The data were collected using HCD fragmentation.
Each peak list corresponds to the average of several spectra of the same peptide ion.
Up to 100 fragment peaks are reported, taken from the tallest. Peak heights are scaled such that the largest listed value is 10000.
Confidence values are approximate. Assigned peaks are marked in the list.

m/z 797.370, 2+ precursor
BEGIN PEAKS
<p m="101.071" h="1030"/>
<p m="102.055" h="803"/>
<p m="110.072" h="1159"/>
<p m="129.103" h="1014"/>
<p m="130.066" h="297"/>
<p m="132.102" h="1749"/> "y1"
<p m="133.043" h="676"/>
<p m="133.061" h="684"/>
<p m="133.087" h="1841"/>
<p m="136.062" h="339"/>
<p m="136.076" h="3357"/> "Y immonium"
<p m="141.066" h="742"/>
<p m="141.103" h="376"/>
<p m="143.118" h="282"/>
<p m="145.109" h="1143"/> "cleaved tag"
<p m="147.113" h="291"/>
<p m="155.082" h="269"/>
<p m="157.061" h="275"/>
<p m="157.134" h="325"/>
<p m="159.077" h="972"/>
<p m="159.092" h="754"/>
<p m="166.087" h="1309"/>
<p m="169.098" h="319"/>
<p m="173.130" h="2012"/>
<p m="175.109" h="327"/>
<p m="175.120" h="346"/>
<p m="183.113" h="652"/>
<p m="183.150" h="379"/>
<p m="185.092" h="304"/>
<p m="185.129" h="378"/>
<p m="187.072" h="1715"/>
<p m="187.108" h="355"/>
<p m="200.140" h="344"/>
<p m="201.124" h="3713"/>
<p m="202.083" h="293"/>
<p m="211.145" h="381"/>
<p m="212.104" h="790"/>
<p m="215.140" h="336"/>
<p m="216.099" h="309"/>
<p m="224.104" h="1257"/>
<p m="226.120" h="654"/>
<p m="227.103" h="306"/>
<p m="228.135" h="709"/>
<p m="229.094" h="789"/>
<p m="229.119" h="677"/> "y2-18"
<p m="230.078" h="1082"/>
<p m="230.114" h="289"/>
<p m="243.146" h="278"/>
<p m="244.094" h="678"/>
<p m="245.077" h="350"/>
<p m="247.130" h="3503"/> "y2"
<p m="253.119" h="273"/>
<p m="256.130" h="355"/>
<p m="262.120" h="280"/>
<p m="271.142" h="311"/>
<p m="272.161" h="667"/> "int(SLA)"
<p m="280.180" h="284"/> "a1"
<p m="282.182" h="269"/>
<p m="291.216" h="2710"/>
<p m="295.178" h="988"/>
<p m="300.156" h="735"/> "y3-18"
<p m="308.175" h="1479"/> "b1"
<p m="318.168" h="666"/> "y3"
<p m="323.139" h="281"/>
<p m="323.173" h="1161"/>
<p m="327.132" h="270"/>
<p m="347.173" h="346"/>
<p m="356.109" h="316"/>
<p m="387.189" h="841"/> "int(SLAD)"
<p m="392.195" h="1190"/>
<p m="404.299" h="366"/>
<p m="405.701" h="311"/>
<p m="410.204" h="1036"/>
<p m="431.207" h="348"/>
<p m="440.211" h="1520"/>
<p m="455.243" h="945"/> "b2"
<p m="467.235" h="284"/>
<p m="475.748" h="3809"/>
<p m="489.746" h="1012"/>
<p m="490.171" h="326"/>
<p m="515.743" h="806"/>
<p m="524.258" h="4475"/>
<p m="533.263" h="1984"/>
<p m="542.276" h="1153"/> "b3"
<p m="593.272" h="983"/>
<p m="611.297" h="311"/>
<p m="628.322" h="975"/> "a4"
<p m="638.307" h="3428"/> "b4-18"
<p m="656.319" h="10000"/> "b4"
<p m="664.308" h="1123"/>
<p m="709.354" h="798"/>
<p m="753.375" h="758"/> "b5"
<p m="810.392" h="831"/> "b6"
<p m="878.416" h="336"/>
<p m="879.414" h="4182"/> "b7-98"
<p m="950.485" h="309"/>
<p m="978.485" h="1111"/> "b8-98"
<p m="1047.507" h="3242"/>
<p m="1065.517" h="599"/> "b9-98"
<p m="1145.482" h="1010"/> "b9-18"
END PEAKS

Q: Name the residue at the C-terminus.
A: Residue: leucine or isoleucine (L/I).

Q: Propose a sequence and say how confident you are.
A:
1. [iTRAQ4plex]-YFSNPGS[Phospho]VSLADI: confident

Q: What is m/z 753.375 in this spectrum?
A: m/z 753.375 represents b5, namely the first 5 residues (YFSNP), charge 1+.

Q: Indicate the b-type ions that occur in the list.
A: b1, b2, b3, b4, b5 and b6.

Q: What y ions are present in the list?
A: y1, y2 and y3.